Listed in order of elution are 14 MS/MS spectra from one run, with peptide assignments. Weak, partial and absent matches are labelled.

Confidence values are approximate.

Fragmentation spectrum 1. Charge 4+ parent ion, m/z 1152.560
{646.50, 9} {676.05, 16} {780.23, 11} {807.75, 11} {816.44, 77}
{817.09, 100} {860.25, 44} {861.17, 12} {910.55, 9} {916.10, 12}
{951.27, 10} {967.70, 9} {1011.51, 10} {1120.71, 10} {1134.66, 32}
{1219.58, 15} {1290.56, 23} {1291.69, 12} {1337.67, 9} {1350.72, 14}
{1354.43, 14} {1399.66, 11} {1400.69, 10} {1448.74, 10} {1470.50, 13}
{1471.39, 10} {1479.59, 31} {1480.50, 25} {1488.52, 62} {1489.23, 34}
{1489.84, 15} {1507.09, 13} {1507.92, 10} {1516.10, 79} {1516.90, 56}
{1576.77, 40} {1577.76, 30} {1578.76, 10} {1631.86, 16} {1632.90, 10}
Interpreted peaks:
y5	910.55
y6 +T	1011.51
y9 +PEL	1350.72
y9(2+)	676.05
y12 +PPS	1631.86
y12(2+)	816.44
y13(2+) +S	860.25
y15(2+) +SQ	967.70
y25(2+)	1516.10
b3 +(+304.21)-NVQ	646.50
b8	1219.58
b9 +A	1290.56
b11 +GT	1448.74
b12 +Q	1576.77
b25(2+)	1488.52
b9 M+1	1291.69
b12 M+1	1577.76
y12 M+1	1632.90
ID: (+304.21)-NVQQDNSEAGTQPQVQTDAQQTSQSPPSPELTSEENK(+304.21) via the M+1 peak 20%; or (+304.21)-NVQQDNSEAGTQ(+0.98)PQVQTDAQQTSQSPPSPELTSEENK(+304.21) 15%; or (+304.21)-NVQQDNSEAGTQPQVQ(+0.98)TDAQQTSQSPPSPELTSEENK(+304.21) 10%; or (+304.21)-NVQQDNSEAGTQPQVQTDAQQ(+0.98)TSQSPPSPELTSEENK(+304.21) 10%

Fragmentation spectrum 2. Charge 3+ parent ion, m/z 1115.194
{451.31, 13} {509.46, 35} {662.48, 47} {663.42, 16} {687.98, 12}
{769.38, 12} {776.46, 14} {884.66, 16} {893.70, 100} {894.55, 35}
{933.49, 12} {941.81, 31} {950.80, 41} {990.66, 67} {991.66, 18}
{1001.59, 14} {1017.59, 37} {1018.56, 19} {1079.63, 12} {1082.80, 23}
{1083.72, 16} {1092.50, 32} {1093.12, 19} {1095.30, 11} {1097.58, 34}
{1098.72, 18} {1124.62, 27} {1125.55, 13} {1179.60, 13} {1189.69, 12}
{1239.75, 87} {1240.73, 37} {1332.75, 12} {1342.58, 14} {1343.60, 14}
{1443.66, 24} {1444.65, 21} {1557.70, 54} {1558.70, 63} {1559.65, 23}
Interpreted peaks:
y1 +K(+304.21)	451.31
y3 +PN	662.48
y4 +N	776.46
y7 +PGS	1017.59
y7(2+)	509.46
y9 +GD	1189.69
y11(2+) +GQ	687.98
y15(2+)	893.70
y16(2+) +N	950.80
y18(2+) +YT	1082.80
b7	1179.60
b8 +Y	1342.58
b9 +T	1443.66
b10 +N	1557.70
b13(2+) +PNL	941.81
y15-H2O(2+) or b12(2+)	884.66
y3 M+1	663.42
y7 M+1	1018.56
b8 M+1	1343.60
b9 M+1	1444.65
b10 M+1	1558.70
ID: (+304.21)-NDQDTWDYTNPNLSGQGDPGSNPNK(+304.21) via the M+1 peak 60%; or (+304.21)-NDQDTWDYTN(+0.98)PNLSGQGDPGSNPNK(+304.21) 10%; or (+304.21)-NDQDTWDYTNPN(+0.98)LSGQGDPGSNPNK(+304.21) 5%; or (+304.21)-NDQDTWDYTNPNLSGQ(+0.98)GDPGSNPNK(+304.21) 5%
Species: Homo sapiens

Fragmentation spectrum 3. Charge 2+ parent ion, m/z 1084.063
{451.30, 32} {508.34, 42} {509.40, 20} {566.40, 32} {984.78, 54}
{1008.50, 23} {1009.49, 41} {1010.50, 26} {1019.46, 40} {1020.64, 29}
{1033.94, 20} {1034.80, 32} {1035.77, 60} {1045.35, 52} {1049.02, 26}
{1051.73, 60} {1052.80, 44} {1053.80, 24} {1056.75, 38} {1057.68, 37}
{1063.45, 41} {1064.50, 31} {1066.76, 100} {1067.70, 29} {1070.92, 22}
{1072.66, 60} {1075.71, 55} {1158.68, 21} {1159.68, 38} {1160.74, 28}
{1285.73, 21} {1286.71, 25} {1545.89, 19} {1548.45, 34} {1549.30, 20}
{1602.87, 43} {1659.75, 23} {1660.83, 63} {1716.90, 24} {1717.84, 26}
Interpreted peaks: no ion series assigned
ID: unassigned

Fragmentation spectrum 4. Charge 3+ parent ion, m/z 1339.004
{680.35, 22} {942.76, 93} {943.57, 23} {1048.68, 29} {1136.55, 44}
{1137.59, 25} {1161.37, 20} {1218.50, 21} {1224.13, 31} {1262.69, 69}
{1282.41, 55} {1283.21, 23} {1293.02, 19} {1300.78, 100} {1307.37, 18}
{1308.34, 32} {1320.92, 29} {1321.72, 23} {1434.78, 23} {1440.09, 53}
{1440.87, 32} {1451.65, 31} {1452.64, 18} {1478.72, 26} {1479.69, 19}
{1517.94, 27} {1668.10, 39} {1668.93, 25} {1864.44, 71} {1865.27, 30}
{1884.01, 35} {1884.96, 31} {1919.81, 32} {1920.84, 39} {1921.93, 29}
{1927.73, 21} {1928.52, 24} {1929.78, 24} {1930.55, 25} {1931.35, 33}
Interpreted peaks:
y5	680.35
y12	1478.72
y16	1919.81
y19(2+) +K(+304.21)PN(+0.98)	1282.41
y22(2+) +TTI	1440.09
b11	1136.55
b14 +TTI	1451.65
b15 +K(+304.21)	1884.01
b15(2+)	942.76
b17(2+) +PN(+0.98)	1048.68
b19(2+) +PE	1161.37
b26(2+)	1517.94
b28(2+) +WD	1668.10
b31(2+) +NYD	1864.44
b20(2+) or y32(3+)	1218.50
b11 M+1	1137.59
b14 M+1	1452.64
y12 M+1	1479.69
b15 M+1	1884.96
y16 M+1	1920.84
ID: (+304.21)-GSGTGAAGASDTTIK(+304.21)PN(+0.98)PENTGPTLEWDNYDLR 50%; or (+304.21)-GSGTGAAGASDTTIK(+304.21)PNPEN(+0.98)TGPTLEWDNYDLR 15%
The site of the modification is ambiguous.

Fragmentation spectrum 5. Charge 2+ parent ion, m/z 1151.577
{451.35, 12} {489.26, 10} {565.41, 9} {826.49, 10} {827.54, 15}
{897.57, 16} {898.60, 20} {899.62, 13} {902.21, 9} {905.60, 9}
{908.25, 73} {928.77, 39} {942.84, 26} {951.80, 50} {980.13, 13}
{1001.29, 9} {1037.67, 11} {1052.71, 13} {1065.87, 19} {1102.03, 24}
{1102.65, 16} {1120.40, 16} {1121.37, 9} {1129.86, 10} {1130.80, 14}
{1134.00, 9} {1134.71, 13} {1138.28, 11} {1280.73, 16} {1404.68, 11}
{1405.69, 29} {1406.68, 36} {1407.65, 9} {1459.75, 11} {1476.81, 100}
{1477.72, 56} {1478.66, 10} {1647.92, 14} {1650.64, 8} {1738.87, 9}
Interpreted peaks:
y3 +EFR	451.35
y11	1405.69
y12 +A	1476.81
b5	826.49
b6 +A	897.57
y12-NH3	1459.75
y12 M+1	1477.72
ID: (+304.21)-SYTGLAPGYTYQ(+0.98)FPEFR 20%; or (+304.21)-SYTGLAPGYTYQFPEFR via the M+1 peak 15%
Either deamidation, or the instrument picked a heavier isotope.

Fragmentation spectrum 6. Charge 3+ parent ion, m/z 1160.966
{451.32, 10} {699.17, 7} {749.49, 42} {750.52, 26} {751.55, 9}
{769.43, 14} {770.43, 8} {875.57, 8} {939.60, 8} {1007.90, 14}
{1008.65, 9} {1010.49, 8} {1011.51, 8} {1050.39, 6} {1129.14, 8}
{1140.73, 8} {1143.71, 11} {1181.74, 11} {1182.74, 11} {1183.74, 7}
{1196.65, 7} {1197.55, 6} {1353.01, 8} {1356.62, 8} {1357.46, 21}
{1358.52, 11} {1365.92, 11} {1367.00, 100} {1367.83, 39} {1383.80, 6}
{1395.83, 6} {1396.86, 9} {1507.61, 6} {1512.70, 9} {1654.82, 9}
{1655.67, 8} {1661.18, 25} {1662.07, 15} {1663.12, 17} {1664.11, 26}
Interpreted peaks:
y1 +K(+304.21)	451.32
y4 +PSN	749.49
y5 +K(+304.21)	1181.74
y7 +TL	1395.83
y13(2+)	1050.39
y20(2+)	1356.62
b4	769.43
b6 +GL	939.60
b7 +A	1010.49
b9 +GE	1196.65
b16(2+)	1007.90
b20(2+)	1367.00
y4 M+1	750.52
b4 M+1	770.43
b9 M+1	1197.55
ID: (+304.21)-YGEDGLAGESVEFQ(+0.98)NLATLK(+304.21)PSNK(+304.21) 25%; or (+304.21)-YGEDGLAGESVEFQNLATLK(+304.21)PSNK(+304.21) via the M+1 peak 20%; or (+304.21)-YGEDGLAGESVEFQN(+0.98)LATLK(+304.21)PSNK(+304.21) 15%

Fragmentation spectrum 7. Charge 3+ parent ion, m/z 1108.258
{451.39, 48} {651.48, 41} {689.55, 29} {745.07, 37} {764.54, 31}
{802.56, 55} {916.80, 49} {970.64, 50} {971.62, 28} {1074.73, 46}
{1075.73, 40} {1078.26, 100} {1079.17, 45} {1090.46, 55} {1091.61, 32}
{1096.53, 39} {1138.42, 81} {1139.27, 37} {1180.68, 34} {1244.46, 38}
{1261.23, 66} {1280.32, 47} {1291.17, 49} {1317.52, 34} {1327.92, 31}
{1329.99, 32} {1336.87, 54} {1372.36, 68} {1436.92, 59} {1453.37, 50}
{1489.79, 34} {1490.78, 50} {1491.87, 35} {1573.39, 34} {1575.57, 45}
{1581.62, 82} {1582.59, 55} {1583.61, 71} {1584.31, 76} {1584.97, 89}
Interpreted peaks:
y1 +K(+304.21)	451.39
y3 +AE	651.48
y4 +L	764.54
y19(2+)	1261.23
y20(2+) +I	1317.52
y23(2+) +ATV	1453.37
b4	689.55
b5 +I	802.56
b11	1490.78
b18(2+)	1180.68
b19(2+) +Q	1244.46
b20(2+) +A	1280.32
b21(2+) +L	1336.87
b22(2+) +A	1372.36
b23(2+) +E	1436.92
b11 M+1	1491.87
ID: (+304.21)-LATVISVWNSDTQN(+0.98)PYHQQALAEK(+304.21) 25%; or (+304.21)-LATVISVWNSDTQ(+0.98)NPYHQQALAEK(+304.21) 25%; or (+304.21)-LATVISVWN(+0.98)SDTQNPYHQQALAEK(+304.21) 20%; or (+304.21)-LATVISVWNSDTQNPYHQ(+0.98)QALAEK(+304.21) 15%
The site of the modification is ambiguous.

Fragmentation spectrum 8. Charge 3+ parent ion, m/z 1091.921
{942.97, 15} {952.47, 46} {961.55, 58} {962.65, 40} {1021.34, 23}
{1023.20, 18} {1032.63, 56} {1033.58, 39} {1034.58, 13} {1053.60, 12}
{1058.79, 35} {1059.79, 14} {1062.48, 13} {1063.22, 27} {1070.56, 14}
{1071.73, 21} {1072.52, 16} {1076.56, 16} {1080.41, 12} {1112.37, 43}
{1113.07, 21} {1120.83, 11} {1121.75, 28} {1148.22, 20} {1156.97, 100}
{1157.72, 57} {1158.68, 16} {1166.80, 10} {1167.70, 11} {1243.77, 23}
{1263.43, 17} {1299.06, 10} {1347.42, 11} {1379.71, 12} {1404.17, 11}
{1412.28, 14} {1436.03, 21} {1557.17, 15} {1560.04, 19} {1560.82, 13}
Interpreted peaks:
y6	961.55
y7 +A	1032.63
b8	1167.70
b18(2+)	1121.75
b19(2+) +A	1156.97
b22(2+) +PGE	1299.06
b24(2+) +NL	1412.28
b17-H2O(2+)	1063.22
b19-H2O(2+)	1148.22
y6 M+1	962.65
y7 M+1	1033.58
ID: (+304.21)-HN(+0.98)VEVLGILSDDVETDTVAPGENLK(+304.21) 35%; or (+304.21)-HNVEVLGILSDDVETDTVAPGENLK(+304.21) via the M+1 peak 30%
Either deamidation, or the instrument picked a heavier isotope.

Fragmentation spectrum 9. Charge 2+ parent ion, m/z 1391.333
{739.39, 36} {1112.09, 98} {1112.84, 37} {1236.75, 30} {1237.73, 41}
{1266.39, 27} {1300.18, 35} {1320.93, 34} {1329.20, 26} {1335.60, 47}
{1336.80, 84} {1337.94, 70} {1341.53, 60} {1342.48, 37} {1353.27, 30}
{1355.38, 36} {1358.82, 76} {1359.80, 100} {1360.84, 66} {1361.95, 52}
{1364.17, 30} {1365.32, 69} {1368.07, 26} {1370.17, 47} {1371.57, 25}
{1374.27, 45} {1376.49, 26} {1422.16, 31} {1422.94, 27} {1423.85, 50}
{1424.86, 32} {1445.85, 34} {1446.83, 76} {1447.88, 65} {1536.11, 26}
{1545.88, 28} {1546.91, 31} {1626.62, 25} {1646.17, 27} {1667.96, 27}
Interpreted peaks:
y10	1358.82
y11 +S	1445.85
b4	739.39
b9	1236.75
b10 +V	1335.60
ID: (+304.21)-YTVAPTSLVVSPGQQTLLGLK(+304.21) via the M+1 peak 45%; or (+304.21)-YTVAPTSLVVSPGQ(+0.98)QTLLGLK(+304.21) 5%; or (+304.21)-YTVAPTSLVVSPGQQ(+0.98)TLLGLK(+304.21) 5%
Either deamidation, or the instrument picked a heavier isotope.

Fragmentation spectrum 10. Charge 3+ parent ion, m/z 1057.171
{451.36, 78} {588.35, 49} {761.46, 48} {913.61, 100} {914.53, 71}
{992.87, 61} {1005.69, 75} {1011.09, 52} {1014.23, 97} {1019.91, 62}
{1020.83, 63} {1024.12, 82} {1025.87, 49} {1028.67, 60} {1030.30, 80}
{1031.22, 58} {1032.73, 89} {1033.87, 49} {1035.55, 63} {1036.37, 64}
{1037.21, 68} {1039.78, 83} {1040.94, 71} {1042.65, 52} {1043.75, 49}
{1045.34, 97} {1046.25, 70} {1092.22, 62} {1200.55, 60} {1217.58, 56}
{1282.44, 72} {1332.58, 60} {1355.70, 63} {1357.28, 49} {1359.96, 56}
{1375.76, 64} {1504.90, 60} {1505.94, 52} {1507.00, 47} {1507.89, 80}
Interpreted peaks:
y1 +K(+304.21)	451.36
y2 +H	588.35
y5 +PEV	913.61
y6 +E	1042.65
y8 +GT	1200.55
y11(2+) +SFS	761.46
b7	1217.58
b8 +D	1332.58
b21(2+)	1359.96
y5 M+1	914.53
ID: (+304.21)-DMEQFFDDLSDSFSGTEPEVHK(+304.21) via the M+1 peak 90%
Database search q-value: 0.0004
Species: Homo sapiens

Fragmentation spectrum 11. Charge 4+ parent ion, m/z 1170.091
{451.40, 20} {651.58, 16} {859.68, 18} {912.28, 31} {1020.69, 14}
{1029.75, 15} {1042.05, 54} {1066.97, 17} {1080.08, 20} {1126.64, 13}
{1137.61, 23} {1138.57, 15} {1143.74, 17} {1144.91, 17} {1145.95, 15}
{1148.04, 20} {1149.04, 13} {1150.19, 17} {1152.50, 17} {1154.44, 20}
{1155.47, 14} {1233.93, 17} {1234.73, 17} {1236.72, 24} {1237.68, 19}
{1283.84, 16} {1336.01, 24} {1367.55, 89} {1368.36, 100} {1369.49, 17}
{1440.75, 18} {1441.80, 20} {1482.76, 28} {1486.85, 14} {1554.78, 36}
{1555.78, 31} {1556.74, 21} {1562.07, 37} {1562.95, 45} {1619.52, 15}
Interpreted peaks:
y1 +K(+304.21)	451.40
y9(2+)	651.58
y19(2+)	1233.93
y22(2+) +PAV	1367.55
y22(3+)	912.28
y25(2+) +PYE	1562.07
b8	1137.61
b9 +V	1236.72
b11 +GF	1440.75
b12 +N	1554.78
b26(2+)	1562.95
b8 M+1	1138.57
b9 M+1	1237.68
b11 M+1	1441.80
b12 M+1	1555.78
ID: (+304.21)-LQSGQFGDVGFNPYEPAVDFFSGDVM(+15.99)IHPVTNRPADK(+304.21) via the M+1 peak 25%; or (+304.21)-LQSGQFGDVGFNPYEPAVDFFSGDVM(+15.99)IHPVTN(+0.98)RPADK(+304.21) 5%

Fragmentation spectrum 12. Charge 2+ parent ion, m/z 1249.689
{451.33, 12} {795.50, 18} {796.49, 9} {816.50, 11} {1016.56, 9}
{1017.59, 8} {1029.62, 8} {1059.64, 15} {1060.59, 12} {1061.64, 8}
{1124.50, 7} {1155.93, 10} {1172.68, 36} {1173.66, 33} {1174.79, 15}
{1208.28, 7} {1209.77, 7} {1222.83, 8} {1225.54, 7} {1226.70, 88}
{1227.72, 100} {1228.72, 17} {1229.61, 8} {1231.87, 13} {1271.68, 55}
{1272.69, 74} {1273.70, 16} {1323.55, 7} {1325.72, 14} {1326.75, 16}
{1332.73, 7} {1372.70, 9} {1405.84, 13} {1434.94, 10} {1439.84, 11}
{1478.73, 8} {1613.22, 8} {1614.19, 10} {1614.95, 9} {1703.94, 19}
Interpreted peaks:
y1 +K(+304.21)	451.33
y4 +SYD	816.50
y6 +SI	1016.56
y8 +PI	1226.70
y9 +V	1325.72
b4	795.50
b6 +TY	1059.64
b7 +L	1172.68
b8 +V	1271.68
y8-NH3	1209.77
b4 M+1	796.49
b6 M+1	1060.59
b7 M+1	1173.66
ID: (+304.21)-EVFDTYLVPISISYDK(+304.21) via the M+1 peak 90%
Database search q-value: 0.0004
Species: Homo sapiens

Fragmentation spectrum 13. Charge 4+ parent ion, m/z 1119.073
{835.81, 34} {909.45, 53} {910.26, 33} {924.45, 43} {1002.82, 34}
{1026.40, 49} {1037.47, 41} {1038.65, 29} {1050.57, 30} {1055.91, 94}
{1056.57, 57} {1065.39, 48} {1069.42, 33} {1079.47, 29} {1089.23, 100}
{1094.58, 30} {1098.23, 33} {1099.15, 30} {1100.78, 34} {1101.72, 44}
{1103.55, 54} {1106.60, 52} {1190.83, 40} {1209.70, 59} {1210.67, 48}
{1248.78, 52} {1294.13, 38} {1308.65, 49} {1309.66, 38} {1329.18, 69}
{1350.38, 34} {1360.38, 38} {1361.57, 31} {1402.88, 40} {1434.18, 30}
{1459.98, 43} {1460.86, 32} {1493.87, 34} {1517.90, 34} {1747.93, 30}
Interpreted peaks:
y8	924.45
y9 +L	1037.47
y11 +TA	1209.70
y12 +V	1308.65
y27(2+)	1459.98
b8	1079.47
b14(2+)	909.45
b19(2+)	1190.83
b28(3+)	1089.23
b34(3+)	1294.13
b38(3+)	1434.18
y9 M+1	1038.65
y11 M+1	1210.67
y12 M+1	1309.66
ID: (+304.21)-AALPSHVVTM(+15.99)LDN(+0.98)FPTNLHPMSQLSAAVTALNSESNFAR 30%; or (+304.21)-AALPSHVVTM(+15.99)LDNFPTNLHPMSQLSAAVTALNSESNFAR via the M+1 peak 20%; or (+304.21)-AALPSHVVTM(+15.99)LDNFPTN(+0.98)LHPMSQLSAAVTALNSESNFAR 15%

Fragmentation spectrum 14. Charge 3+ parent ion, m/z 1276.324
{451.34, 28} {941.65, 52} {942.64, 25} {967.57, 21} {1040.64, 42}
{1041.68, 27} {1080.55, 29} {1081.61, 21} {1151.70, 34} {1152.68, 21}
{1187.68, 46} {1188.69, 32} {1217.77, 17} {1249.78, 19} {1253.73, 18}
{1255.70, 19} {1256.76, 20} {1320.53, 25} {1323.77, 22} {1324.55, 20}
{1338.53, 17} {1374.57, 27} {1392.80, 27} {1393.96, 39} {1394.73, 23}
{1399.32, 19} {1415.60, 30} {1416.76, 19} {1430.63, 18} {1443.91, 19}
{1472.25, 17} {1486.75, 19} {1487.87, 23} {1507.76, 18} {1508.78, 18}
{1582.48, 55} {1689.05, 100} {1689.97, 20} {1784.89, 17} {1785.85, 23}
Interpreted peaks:
y1 +K(+304.21)	451.34
y5	941.65
y6 +V	1040.64
y7 +F	1187.68
y10 +ADL	1486.75
y20(2+)	1338.53
y21(2+) +A	1374.57
y22(2+) +L	1430.63
b6	967.57
b7 +L	1080.55
b8 +A	1151.70
b10 +QL	1392.80
b11 +D	1507.76
b13 +NY	1784.89
b21(2+)	1320.53
b22(2+) +F	1393.96
b23(2+) +V	1443.91
b25(2+) +NY	1582.48
b27(2+) +NV	1689.05
y5 M+1	942.64
y6 M+1	1041.68
b7 M+1	1081.61
b8 M+1	1152.68
y7 M+1	1188.69
b11 M+1	1508.78
b13 M+1	1785.85
ID: (+304.21)-SEMESVLAQLDNYGQQ(+0.98)ELADLFVNYNVK(+304.21) 30%; or (+304.21)-SEMESVLAQLDNYGQ(+0.98)QELADLFVNYNVK(+304.21) 25%; or (+304.21)-SEMESVLAQLDN(+0.98)YGQQELADLFVNYNVK(+304.21) 25%
The site of the modification is ambiguous.

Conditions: Sample species: Homo sapiens. HEK293T cells were subjected to Torin1 treatment or withdrawal of single amino acids, and newly synthesized proteins were labelled with azidohomoalanine, enriched on streptavidin and quantified by TMTpro 16plex. Sample conditions: strain: HEK293T; material: cultured cells; extract: AHA-labelled newly synthesized proteins, streptavidin enrichment. The digesting enzyme was trypsin. The measurements used Orbitrap Fusion Lumos as the mass spectrometer and CID for fragmentation. Fragment m/z values are accurate only to about 0.5.